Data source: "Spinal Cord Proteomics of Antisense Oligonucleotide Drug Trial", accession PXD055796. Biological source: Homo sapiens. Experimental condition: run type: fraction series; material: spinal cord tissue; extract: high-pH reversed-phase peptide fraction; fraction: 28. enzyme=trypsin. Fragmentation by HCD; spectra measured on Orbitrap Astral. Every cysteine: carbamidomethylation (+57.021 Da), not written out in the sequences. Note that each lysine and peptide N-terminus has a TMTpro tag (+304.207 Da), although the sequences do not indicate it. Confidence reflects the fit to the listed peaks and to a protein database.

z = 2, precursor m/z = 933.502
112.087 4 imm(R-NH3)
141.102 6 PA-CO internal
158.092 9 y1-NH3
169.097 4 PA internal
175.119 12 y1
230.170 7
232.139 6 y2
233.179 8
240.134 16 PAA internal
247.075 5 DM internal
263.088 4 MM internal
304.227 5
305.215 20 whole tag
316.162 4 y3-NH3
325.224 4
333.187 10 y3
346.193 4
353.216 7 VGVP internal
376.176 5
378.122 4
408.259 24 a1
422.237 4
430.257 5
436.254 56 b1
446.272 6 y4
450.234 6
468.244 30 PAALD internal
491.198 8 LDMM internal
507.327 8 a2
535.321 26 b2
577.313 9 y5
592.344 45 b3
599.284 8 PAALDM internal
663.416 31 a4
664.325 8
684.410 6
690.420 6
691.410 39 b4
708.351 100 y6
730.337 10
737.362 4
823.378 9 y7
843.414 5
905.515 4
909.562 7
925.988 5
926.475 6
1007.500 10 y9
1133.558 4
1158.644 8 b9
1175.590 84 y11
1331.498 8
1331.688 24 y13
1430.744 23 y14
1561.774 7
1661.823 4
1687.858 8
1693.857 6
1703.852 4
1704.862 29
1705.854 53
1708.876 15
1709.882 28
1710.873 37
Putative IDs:
1. MVGVPAALDMMLTGR (confident)
Theoretical neutral mass: 1864.9898 Da; Explained intensity: 67%; Bonds covered: 12 of 14; Organism: Homo sapiens; Neutral mass: 1864.989 Da